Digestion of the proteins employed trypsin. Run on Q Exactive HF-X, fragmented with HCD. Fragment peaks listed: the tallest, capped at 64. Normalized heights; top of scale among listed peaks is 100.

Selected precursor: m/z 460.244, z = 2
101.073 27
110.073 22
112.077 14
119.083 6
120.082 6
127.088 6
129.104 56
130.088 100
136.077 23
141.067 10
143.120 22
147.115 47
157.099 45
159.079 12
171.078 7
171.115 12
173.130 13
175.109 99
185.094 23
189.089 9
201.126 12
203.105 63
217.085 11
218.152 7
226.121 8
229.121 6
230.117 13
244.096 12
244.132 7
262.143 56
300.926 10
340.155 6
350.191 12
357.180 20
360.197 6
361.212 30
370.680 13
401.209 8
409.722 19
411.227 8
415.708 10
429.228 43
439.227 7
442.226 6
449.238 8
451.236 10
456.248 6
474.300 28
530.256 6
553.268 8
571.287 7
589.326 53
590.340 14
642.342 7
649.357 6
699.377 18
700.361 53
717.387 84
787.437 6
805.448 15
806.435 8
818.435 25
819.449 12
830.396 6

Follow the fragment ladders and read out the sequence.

Precursor m/z 460.244 at 2+ works out to 918.473 Da neutral mass.

With water plus a proton (19.018) as the starting point, the y ladder from the C-terminus reads:
y1 147.115: +128.097 = K
y2 262.143: +115.028 = D
y3 361.212: +99.069 = V
y4 474.300: +113.088 = L/I
y5 589.326: +115.026 = D
y6 717.387: +128.061 = Q
y7 818.435: +101.048 = T
MH+ - last y ion: 101.05 = T

TTQDLVDK matches; calculated mass 918.466 Da. The steps do not tell L from I, so the letters chosen there are not shown by the ladders.

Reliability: 0.90
Assigned peaks:
101.073	Imm-Q
129.104	y1-H2O
130.088	y1-NH3
147.115	y1
175.109	a2
185.094	b2-H2O
201.126	int(DL-CO)
203.105	b2
229.121	int(DL)
230.117	int(TQ)
244.096	int(QD)
244.132	y2-H2O
262.143	y2
350.191	y6-H2O(2+)
357.180	int(QDL)
361.212	y3
401.209	y7-NH3(2+)
409.722	y7(2+)
456.248	int(QDLV)
474.300	y4
589.326	y5
699.377	y6-H2O
700.361	y6-NH3
717.387	y6
818.435	y7